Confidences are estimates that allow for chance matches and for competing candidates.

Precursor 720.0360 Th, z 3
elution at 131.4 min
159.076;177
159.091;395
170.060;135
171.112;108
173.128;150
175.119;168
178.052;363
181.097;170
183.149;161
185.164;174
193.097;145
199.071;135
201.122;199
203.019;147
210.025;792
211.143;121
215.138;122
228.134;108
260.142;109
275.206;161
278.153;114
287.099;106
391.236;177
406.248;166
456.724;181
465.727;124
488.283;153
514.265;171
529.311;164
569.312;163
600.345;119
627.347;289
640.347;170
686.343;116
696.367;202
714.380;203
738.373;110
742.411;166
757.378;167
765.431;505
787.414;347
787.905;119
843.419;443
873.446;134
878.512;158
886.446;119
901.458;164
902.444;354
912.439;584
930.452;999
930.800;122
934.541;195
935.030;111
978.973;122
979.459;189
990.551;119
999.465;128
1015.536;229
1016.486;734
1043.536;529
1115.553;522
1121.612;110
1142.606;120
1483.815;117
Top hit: RLEDLSESIVNDFAYMKK
Estimated probability: 0.99
Bonds covered: 13 of 17; Residues the ladder does not order: R1-D4
Ion assignments:
m/z 173.13: LS-CO internal
m/z 201.12: LS internal
m/z 260.14: MK internal
m/z 275.21: y2
m/z 406.25: y3
m/z 456.72: b8-H2O^2
m/z 465.73: b8^2
m/z 514.27: b4
m/z 569.31: y4
m/z 627.35: b5
m/z 640.35: y5
m/z 686.34: b12^2
m/z 696.37: b6-H2O
m/z 714.38: b6
m/z 757.38: y13-H2O^2
m/z 787.41: y6
m/z 843.42: b7
m/z 902.44: y7
m/z 912.44: b8-H2O
m/z 930.45: b8
m/z 999.47: y8-NH3
m/z 1015.54: a9
m/z 1016.49: y8
m/z 1043.54: b9
m/z 1115.55: y9
m/z 1142.61: b10

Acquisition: The study covers Homo sapiens and Mus musculus. Proteolysis was carried out with trypsin. Instrument = Q Exactive.